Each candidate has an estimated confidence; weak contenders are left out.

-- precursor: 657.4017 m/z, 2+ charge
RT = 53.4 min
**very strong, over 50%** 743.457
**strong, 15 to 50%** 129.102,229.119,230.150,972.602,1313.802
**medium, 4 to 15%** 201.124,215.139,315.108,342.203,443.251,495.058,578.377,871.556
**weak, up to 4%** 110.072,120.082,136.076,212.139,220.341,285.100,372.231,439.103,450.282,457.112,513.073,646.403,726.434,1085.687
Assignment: DIITKPPVRKF
Confidence: 99%
Chemical formula: C62H104N16O15; Calculated monoisotopic mass: 1312.7867 Da; Precursor error: +1.6 ppm; Protein: Cytoplasmic dynein 1 light intermediate chain 1 (DYNC1LI1, Q9Y6G9); Residues: 351-361
Assigned peaks: 743.457: y6, 229.119: b2, 972.602: y8, 230.150: TK internal, 1313.802: prec, 201.124: a2, 871.556: y7, 342.203: b3, 443.251: b4, 578.377: PPVRK internal, 215.139: IT internal, 372.231: y6^2, 212.139: TK-18 internal, 1085.687: y9, 646.403: y5, 120.082: imm F, 726.434: y6-17, 450.282: y3

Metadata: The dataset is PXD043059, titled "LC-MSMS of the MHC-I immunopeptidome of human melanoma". Species sampled: Homo sapiens. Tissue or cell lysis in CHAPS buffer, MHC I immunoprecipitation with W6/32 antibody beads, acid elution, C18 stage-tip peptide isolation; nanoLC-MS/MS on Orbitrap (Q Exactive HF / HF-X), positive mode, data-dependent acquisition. The sample: extract: MHC class I immunoprecipitated peptides. Protease digestion: not performed.